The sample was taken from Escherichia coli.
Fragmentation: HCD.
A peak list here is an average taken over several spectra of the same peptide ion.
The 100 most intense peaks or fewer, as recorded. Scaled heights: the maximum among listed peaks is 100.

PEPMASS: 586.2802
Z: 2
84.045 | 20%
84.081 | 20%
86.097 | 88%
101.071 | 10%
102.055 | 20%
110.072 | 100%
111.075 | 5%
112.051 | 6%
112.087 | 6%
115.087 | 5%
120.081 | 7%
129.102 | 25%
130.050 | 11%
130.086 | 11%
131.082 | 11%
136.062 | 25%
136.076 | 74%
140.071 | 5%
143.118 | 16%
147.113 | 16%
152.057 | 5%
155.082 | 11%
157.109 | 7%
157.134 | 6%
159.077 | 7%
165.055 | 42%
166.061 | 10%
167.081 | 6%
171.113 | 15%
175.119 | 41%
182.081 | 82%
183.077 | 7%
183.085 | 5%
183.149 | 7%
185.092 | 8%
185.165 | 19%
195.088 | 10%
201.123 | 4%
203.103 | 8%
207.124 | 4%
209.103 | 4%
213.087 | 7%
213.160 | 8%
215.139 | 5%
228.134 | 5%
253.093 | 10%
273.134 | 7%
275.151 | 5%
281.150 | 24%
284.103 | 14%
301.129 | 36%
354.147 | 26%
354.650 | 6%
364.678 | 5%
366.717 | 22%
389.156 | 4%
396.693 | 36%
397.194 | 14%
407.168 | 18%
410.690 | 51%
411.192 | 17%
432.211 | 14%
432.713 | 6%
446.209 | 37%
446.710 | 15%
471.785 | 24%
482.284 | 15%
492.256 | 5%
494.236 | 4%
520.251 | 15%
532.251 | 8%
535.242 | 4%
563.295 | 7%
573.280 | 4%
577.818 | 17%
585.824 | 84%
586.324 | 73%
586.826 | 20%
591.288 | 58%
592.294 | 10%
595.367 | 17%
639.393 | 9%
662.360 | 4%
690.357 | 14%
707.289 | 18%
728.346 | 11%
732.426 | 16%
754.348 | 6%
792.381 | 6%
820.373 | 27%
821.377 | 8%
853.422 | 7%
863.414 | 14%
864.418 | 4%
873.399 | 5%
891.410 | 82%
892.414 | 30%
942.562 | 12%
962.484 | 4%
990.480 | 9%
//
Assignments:
182.08,y1
281.15,y2
301.13,b2
535.24,b4
707.29,b6
354.15,b6^2
820.37,b7
410.69,b7^2
891.41,b8
446.21,b8^2
990.48,b9
853.42,y8-H2O
873.40,b8-H2O
273.13,a2
792.38,a7
863.41,a8
962.48,a9
143.12,internal-AV-CO
171.11,internal-AV
195.09,internal-HG
407.17,internal-PHGD
520.25,internal-PHGDL
591.29,internal-PHGDLA
86.10,immonium L/I
110.07,immonium H
136.08,immonium Y
111.08,immonium H M+1
183.09,y1 M+1
354.65,b6^2 M+1
411.19,b7^2 M+1
446.71,b8^2 M+1
592.29,internal-PHGDLA M+1
821.38,b7 M+1
864.42,a8 M+1
892.41,b8 M+1
Peptide candidates:
- YHPHGDLAVY	very strong
Modified residues: none
Molecular formula: C55H74N14O15